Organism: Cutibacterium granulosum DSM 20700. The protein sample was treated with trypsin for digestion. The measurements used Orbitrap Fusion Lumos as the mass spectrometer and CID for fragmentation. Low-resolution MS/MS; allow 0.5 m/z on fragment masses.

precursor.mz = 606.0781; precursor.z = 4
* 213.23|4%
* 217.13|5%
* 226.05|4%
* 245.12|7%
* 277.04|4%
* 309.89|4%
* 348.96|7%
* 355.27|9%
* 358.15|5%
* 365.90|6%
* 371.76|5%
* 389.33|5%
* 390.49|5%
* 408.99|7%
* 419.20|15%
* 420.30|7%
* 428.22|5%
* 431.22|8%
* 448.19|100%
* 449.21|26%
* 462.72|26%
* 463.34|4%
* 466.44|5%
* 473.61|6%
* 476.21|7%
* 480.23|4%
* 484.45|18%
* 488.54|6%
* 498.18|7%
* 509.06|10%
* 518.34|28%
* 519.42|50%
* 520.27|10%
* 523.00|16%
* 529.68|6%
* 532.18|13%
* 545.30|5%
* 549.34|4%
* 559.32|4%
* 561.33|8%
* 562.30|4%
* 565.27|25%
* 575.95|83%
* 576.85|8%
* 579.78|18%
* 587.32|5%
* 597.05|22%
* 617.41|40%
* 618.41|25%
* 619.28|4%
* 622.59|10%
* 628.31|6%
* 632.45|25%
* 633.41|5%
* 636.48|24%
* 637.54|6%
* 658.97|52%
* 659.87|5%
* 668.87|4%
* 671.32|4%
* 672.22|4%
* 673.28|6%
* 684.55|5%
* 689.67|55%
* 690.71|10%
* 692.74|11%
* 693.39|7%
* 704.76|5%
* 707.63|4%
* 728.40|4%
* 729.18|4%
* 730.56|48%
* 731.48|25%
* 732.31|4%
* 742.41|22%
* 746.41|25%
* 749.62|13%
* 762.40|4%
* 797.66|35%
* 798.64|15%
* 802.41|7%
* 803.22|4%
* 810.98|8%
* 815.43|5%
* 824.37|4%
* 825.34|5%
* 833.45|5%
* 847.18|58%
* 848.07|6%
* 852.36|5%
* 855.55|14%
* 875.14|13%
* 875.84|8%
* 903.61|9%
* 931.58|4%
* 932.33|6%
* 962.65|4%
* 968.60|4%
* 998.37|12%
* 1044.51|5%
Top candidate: GKYVPQEEINLLLVEHAQQGR (99%)
Molecular formula: C107H173N31O33
Calculated monoisotopic mass: 2420.2812 Da
Precursor error: +0.9 ppm
Backbone bonds with an ion: 12 of 20
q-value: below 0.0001
Neutral mass: 2420.283 Da
Stretches of unproven order: G1-V4, E15-H16, A17-R21
Marked peaks:
431.22  b4-NH3
448.19  b4
449.21  b4 iso1
462.72  y8++
519.42  y9++
523.00  b9++
545.30  b5
559.32  y5
575.95  y10++
579.78  b10++
632.45  y11++
636.48  b11++
658.97  y17+++
673.28  b6
689.67  y12++
692.74  b12++
746.41  y13++ or y19+++
749.62  b13++
802.41  b7
803.22  b7 iso1
825.34  y7
875.14  y15++
931.58  b8
1044.51  b9